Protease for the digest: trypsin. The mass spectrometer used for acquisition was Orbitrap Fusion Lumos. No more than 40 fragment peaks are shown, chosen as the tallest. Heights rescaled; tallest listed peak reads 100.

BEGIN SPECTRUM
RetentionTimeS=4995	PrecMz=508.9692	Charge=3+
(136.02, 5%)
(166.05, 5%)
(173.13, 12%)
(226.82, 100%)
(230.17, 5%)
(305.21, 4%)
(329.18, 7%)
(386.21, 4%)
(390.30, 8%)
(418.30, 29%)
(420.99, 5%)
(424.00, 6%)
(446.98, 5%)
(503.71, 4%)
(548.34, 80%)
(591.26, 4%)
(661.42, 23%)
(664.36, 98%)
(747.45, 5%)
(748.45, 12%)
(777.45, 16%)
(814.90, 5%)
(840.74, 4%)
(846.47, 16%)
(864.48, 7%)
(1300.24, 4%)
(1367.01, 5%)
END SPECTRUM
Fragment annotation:
m/z 548.34: y(2)
m/z 661.42: y(3)
m/z 748.45: y(4)
m/z 418.30: b(1)
m/z 664.36: b(3)
m/z 777.45: b(4)
m/z 864.48: b(5)
m/z 846.47: b(5)-18
m/z 390.30: a(1)
m/z 305.21: cleaved tag
Best match: (tmtpro)-LMDLSIN(-nh3)K(tmtpro) (75%); alternatively none of these (25%)
Precursor neutral mass: 1523.886 Da